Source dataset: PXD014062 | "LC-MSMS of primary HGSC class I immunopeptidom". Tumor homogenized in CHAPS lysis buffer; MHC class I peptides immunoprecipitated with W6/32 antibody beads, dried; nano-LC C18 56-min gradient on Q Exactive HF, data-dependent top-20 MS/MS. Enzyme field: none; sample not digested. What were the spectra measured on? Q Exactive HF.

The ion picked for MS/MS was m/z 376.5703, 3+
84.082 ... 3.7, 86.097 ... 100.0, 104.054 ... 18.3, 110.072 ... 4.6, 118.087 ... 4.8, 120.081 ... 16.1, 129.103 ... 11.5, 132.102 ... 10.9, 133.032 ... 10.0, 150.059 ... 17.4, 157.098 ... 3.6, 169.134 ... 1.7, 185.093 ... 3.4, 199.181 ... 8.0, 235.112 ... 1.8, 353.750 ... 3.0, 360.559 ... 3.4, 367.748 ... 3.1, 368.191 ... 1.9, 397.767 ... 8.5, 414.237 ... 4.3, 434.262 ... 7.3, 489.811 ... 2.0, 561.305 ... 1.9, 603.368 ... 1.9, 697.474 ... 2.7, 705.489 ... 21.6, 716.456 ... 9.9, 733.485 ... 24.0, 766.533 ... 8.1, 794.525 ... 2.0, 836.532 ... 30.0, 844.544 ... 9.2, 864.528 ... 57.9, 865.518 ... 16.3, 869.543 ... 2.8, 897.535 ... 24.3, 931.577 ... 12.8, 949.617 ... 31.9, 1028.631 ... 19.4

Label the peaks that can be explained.
132.102 → y1
235.112 → y2
603.368 → y5
716.456 → y6
844.544 → y7
931.577 → y8
1028.631 → y9
794.525 → b7
397.767 → b7²⁺
169.134 → a2
766.533 → a7
84.082 → imm. K-NH3
86.097 → imm. L/I

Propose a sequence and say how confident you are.
1) VPSKLRLVCL 99%

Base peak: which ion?
Ion: imm. L/I. m/z: 86.097. Corresponds to the immonium ion of leucine or isoleucine.

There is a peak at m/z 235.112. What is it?
m/z 235.112 is y2: the last 2 residues (CL), charge 1+.

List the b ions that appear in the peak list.
b7.

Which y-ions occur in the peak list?
y1, y2, y5, y6, y7, y8 and y9.